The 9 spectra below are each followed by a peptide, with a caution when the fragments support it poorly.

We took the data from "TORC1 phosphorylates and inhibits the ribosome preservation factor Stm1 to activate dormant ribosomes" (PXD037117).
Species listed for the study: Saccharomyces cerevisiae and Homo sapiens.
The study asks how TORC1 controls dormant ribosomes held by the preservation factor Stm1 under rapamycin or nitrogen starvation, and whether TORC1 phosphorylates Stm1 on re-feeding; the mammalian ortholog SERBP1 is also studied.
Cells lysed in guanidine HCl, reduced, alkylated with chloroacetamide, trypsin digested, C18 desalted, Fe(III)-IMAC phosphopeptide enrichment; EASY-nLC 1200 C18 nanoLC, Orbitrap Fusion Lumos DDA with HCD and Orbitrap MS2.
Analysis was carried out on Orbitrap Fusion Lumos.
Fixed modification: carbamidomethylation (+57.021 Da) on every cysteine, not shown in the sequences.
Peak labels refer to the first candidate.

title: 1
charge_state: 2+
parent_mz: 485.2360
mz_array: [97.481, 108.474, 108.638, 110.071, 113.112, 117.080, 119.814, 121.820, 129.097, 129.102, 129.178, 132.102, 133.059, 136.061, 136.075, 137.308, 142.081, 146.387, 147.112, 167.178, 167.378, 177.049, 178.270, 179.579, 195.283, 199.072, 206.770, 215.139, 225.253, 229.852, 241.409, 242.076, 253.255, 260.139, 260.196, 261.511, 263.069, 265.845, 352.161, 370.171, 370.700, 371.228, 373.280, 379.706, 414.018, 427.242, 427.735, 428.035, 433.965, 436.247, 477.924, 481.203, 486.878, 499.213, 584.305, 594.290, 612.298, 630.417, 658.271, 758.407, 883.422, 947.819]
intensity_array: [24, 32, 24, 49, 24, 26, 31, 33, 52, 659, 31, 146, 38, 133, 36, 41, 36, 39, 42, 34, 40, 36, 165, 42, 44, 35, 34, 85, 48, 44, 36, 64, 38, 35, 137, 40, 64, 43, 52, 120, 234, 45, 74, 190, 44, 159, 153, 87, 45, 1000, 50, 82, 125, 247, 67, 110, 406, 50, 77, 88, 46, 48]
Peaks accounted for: y1 +K (147.112); y2 +L (260.196); y3 +L (373.280); y1-H2O (129.102); b4-H3PO4 (370.171); b5-H3PO4 (499.213); b6-H3PO4 (612.298); precursor-H3PO4 2+ (436.247)
Ranked matches: {"GS[Phospho]KDELLK": 0.98}

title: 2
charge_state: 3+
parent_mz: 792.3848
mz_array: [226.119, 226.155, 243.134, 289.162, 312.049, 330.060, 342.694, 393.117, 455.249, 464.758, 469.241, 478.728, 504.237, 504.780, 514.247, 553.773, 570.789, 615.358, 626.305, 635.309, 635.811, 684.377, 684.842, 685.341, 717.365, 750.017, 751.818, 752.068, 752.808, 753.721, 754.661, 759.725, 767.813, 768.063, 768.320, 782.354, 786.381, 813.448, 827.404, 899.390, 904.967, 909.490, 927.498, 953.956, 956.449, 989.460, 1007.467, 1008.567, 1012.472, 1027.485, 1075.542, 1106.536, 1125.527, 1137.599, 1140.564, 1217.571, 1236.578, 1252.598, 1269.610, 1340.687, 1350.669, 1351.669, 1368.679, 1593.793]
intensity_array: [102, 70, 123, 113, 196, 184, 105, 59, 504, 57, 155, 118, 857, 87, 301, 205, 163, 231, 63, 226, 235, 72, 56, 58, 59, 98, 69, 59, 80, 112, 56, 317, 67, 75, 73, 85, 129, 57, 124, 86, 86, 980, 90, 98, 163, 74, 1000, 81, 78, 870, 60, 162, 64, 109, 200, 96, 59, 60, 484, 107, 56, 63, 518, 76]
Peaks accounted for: y2 +NR (289.162); y5 +PTK (615.358); y6 +S[Phospho] (782.354); y8 +PQ (1007.467); y8 2+ (504.237); y9 +V (1106.536); y9 2+ (553.773); y16 2+ (953.956); b2 +KP (226.155); b4 +QD (469.241); b7 +PNF (827.404); b8 +E (956.449); b8 2+ (478.728); b9 +A (1027.485); b9 2+ (514.247); b10 +I (1140.564); b10 2+ (570.789); b11 +E (1269.610); b11 2+ (635.309); b12 +V (1368.679); b12 2+ (684.842); b14 +PQ (1593.793); y6-H3PO4 (684.377); y6-H3PO4 2+ (342.694); y8-H3PO4 (909.490); y8-H2O (989.460); y8-H3PO4 2+ (455.249); y9-H3PO4 (1008.567); y9-H3PO4 2+ (504.780); y10-H3PO4 (1137.599); y10-H2O (1217.571); y16-H3PO4 2+ (904.967); b4-H2O 2+ (226.119); b11-H2O 2+ (626.305); b12-H2O (1350.669); a12 (1340.687); precursor-H3PO4 3+ (759.725); precursor-H2O 3+ (786.381); IE internal (243.134); PQS[Phospho] internal (393.117); b11 2+ isotope (635.811); b12 2+ isotope (685.341); b12-H2O isotope (1351.669)
Ranked matches: {"KPQDPNFEAIEVPQS[Phospho]PTKNR": 0.99}

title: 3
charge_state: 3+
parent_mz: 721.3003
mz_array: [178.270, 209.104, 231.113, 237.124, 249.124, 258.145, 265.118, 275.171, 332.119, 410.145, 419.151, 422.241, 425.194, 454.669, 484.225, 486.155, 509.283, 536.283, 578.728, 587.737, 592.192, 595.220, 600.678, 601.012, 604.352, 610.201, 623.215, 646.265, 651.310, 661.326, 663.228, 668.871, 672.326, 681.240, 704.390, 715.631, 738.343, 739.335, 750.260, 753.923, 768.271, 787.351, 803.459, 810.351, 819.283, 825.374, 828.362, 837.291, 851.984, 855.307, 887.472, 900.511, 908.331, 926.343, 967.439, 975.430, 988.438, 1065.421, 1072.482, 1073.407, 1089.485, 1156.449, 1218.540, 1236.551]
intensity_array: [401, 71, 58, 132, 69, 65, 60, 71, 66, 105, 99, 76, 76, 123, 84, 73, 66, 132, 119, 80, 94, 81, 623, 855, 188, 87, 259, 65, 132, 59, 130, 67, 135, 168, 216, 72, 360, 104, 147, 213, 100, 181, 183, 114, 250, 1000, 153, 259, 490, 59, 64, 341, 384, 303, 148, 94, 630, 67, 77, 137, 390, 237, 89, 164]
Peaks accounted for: y2 +QK (275.171); y3 +F (422.241); y4 +N (536.283); y5 +D (651.310); y6 +S (738.343); y7 +S (825.374); y8 +Y (988.438); y9 +T (1089.485); y10 +F (1236.551); b2 +HA (209.104); b5 +S[Phospho]FS (610.201); b6 +A (681.240); b7 +S (768.271); b8 +S (855.307); b9 +A (926.343); b10 +F (1073.407); b11 2+ +T (587.737); y2-NH3 (258.145); y10-H2O (1218.540); b4-H3PO4 (425.194); b5-H2O (592.192); b6-H2O (663.228); b6-H2O 2+ (332.119); b7-H2O (750.260); b8-H2O (837.291); b8-H2O 2+ (419.151); b9-H3PO4 (828.362); b9-H2O (908.331); b9-H2O 2+ (454.669); b10-H3PO4 (975.430); b11-H2O (1156.449); b11-H2O 2+ (578.728); precursor-NH3 3+ (715.631); FT-H2O internal (231.113); TY-CO internal (237.124); FT internal (249.124); TY internal (265.118); y6 isotope (739.335)
Ranked matches: {"HAS[Phospho]FSASSAFTYSSDNFQK": 0.95, "HASFS[Phospho]ASSAFTYSSDNFQK": 0.05}
Same sequence; the site is what is uncertain.

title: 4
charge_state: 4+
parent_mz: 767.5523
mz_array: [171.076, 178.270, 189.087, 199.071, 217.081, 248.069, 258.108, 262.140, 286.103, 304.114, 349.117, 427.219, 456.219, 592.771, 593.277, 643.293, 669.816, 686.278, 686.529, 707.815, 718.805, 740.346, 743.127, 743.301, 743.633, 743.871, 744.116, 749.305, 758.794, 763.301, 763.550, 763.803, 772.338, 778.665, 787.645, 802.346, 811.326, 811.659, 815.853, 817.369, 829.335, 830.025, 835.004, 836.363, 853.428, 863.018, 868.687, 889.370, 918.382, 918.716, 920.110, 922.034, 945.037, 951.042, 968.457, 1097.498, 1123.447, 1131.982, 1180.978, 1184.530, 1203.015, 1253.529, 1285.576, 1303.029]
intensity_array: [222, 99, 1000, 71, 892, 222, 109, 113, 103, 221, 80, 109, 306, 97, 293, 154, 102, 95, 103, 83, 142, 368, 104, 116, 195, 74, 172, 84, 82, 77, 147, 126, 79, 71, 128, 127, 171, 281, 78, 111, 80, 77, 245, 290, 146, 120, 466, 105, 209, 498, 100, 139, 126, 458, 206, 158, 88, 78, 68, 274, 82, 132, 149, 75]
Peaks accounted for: y2 +DK (262.140); y4 +GH (456.219); y5 +H (593.277); y6 +F (740.346); y7 +I (853.428); y7 2+ (427.219); y8 +D (968.457); y9 +E (1097.498); y10 +S (1184.530); y10 2+ (592.771); y11 +T (1285.576); y11 2+ (643.293); y12 2+ +E (707.815); y13 2+ +E (772.338); y14 2+ +S (815.853); y18 2+ (1123.447); y18 3+ (749.305); y19 3+ +D (787.645); y20 3+ +A (811.326); y21 3+ +A (835.004); y22 3+ +T (868.687); y23 3+ +C (922.034); y24 3+ +S (951.042); b2 +SE (217.081); b3 +S (304.114); y19-H3PO4 2+ (1131.982); y21-H3PO4 2+ (1203.015); y22-H3PO4 2+ (1253.529); b2-H2O (199.071); b3-H2O (286.103); a2 (189.087); precursor-NH3 4+ (763.301); SC internal (248.069); AAD internal (258.108); SCT internal (349.117); precursor-NH3 4+ isotope (763.550); precursor-NH3 4+ 2nd isotope (763.803); y20 3+ isotope (811.659)
Ranked matches: {"SESCTAADERS[Phospho]YSEETSEDIFHGHDK": 0.85, "SESCTAADERSYS[Phospho]EETSEDIFHGHDK": 0.10}
Same sequence; the site is what is uncertain.

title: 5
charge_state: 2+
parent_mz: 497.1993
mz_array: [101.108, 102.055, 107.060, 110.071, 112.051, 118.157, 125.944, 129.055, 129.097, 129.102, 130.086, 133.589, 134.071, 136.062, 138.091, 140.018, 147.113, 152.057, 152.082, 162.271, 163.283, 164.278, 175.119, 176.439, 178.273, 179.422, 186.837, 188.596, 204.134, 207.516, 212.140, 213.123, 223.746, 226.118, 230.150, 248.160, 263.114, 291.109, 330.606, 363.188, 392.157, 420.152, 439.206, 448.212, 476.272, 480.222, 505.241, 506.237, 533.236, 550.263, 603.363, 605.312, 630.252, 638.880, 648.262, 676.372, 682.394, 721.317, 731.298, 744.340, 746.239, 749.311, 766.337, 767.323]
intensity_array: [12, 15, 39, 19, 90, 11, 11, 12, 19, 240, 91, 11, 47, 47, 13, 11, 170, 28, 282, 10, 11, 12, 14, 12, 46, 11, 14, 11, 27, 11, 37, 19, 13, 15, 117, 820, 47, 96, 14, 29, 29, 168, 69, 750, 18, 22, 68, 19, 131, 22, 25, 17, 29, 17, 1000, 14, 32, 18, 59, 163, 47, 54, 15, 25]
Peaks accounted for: -
Ranked matches: unknown

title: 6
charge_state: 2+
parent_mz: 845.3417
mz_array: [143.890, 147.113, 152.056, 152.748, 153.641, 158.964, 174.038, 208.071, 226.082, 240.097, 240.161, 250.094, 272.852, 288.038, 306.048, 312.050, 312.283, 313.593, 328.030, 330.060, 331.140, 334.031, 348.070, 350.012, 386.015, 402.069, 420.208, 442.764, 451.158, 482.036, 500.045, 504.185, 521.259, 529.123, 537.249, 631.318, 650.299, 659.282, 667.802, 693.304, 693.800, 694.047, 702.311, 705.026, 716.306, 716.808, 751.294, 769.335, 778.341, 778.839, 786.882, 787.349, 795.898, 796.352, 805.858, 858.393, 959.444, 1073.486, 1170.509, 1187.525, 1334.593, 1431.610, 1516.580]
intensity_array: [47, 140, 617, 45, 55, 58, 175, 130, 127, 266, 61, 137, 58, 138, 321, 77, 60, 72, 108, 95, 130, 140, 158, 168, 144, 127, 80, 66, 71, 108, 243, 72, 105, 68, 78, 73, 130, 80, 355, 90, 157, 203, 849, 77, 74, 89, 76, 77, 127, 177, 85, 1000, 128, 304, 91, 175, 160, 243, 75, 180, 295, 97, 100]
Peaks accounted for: y1 +K (147.113); y4 +GSE (420.208); y5 +T (521.259); y6 +E (650.299); y7 +H (787.349); y8 +A (858.393); y9 +T (959.444); y10 +N (1073.486); y10 2+ (537.249); y11 +N (1187.525); y12 +F (1334.593); y12 2+ (667.802); y13 2+ +S[Phospho] (751.294); y11-NH3 (1170.509); y12-NH3 2+ (659.282); y13-H3PO4 2+ (702.311); precursor-H3PO4 2+ (796.352)
Ranked matches: {"TSS[Phospho]FNNTAHETGSEK": 0.85, "T[Phospho]SSFNNTAHETGSEK": 0.05}
Same sequence; the site is what is uncertain.

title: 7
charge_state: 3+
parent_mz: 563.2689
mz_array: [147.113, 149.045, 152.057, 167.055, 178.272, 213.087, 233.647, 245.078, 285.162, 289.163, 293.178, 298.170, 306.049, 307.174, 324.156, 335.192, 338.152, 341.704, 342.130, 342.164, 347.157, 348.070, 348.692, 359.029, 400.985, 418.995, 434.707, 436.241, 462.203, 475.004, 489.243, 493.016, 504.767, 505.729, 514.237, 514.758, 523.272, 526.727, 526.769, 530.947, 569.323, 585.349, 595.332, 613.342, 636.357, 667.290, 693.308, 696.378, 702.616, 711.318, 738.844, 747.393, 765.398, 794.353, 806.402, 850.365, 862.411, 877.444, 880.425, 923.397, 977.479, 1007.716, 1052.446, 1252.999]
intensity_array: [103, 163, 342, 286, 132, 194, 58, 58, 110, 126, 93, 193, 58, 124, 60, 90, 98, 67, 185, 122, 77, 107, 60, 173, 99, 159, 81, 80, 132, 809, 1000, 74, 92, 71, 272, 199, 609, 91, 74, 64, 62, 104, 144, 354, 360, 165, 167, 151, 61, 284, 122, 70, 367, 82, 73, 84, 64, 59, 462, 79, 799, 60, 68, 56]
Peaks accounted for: y1 +K (147.113); y3 +ST (335.192); y4 +T (436.241); y5 +S (523.272); y6 +I (636.357); y7 +E (765.398); y8 +D (880.425); y9 +P (977.479); y9 2+ (489.243); b6 (711.318); b8 +PD (923.397); b8 2+ (462.203); b9 +E (1052.446); b9 2+ (526.727); y7-H2O (747.393); y8-H2O (862.411); b6-H3PO4 (613.342); b6-H2O (693.308); b6-H3PO4 2+ (307.174); b6-H2O 2+ (347.157); PD internal (213.087); DE internal (245.078); PDE internal (342.130)
Ranked matches: {"RKSS[Phospho]TAPDEISTSTK": 0.55, "RKS[Phospho]STAPDEISTSTK": 0.40}
Same sequence; the site is what is uncertain.

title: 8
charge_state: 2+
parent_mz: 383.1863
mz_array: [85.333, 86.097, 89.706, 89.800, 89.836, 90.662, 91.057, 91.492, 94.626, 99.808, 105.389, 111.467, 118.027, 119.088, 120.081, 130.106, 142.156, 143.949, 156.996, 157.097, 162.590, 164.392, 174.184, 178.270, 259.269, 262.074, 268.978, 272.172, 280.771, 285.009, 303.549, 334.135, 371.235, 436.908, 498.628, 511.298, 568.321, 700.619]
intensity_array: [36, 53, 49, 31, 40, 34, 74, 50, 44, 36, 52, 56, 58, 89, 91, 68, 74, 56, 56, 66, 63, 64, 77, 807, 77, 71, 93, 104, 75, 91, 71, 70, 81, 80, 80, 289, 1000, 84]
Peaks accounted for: y2 +PR (272.172); b2 +VG (157.097); y5-H3PO4 (511.298); y6-H3PO4 (568.321); immonium L/I (86.097)
Ranked matches: {"VGGS[Phospho]LPR": 0.99}

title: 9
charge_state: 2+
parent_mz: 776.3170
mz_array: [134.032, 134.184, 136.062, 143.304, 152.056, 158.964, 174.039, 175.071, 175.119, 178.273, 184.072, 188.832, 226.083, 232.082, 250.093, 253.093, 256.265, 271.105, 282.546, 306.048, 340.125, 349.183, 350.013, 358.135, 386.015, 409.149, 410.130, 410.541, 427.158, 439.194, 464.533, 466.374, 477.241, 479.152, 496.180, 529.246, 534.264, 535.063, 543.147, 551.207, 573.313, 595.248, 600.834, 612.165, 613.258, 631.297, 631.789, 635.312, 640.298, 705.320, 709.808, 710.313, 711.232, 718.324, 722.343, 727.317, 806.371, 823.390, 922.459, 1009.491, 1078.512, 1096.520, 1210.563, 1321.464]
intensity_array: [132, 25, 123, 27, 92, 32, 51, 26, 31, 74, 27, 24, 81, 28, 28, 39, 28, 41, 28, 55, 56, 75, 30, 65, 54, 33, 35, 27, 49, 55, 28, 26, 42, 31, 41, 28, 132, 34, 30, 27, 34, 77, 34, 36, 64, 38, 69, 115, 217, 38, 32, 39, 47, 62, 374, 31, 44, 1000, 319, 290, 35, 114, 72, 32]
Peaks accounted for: y1 +R (175.119); y3 +SS (349.183); y4 +Q (477.241); y5 +G (534.264); y6 +T (635.312); y7 +S (722.343); y8 +T (823.390); y9 +V (922.459); y10 +S (1009.491); y11 +S (1096.520); y12 +N (1210.563); b2 +SS (175.071); b5 +S[Phospho]NS (543.147); y7-NH3 (705.320); y8-NH3 (806.371); y11-H2O (1078.512); y13-H3PO4 2+ (640.298); b4-H3PO4 (358.135); b6-H2O (612.165); b7-H2O (711.232)
Ranked matches: {"SSS[Phospho]NSSVTSTGQSSR": 0.90}